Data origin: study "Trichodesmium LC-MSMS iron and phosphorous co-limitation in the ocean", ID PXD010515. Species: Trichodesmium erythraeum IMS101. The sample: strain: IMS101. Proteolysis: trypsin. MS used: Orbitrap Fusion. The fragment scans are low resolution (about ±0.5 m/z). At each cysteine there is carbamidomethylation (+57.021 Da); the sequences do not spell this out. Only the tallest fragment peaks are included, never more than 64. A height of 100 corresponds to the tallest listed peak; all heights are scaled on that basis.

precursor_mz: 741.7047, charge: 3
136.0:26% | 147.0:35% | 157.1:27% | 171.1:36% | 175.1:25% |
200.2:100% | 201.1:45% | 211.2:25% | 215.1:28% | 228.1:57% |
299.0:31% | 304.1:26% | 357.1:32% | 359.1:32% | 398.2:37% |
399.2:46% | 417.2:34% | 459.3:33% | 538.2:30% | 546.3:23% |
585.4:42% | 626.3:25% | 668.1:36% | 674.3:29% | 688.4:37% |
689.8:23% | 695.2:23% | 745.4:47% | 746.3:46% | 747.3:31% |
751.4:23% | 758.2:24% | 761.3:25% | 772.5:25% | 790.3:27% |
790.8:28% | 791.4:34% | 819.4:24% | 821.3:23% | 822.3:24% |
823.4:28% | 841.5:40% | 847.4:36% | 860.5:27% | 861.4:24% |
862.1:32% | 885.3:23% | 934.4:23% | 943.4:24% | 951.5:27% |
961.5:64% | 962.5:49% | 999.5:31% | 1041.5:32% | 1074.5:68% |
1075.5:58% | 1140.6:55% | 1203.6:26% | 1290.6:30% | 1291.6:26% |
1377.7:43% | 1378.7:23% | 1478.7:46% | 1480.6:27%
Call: NLESSLTTSSEITDAKEIER (0.99)
Precursor error: +0.4 ppm | Share of listed intensity explained: 49% | Backbone bonds with an ion: 15 of 19 | Stretches of unproven order: N1-L2, D14-A15
Annotated peaks:
y(1): 175.1
y(2): 304.1
y(3): 417.2
y(4): 546.3
y(5): 674.3
y(7): 860.5
y(8): 961.5
y(9): 1074.5
y(10): 1203.6
y(11): 1290.6
y(12): 1377.7
y(12)^2: 689.8
y(14)^2: 790.8
y(15)^2: 847.4
y(17)^2: 934.4
b(2): 228.1
b(3): 357.1
y(1)-H2O: 157.1
y(8)-H2O: 943.4
b(2)-NH3: 211.2
b(6)-H2O: 626.3
b(18)-H2O^2: 951.5
a(2): 200.2
y(6) or b(7): 745.4
y(13) or b(14): 1478.7
y(8)+i: 962.5
y(9)+i: 1075.5
y(11)+i: 1291.6
y(12)+i: 1378.7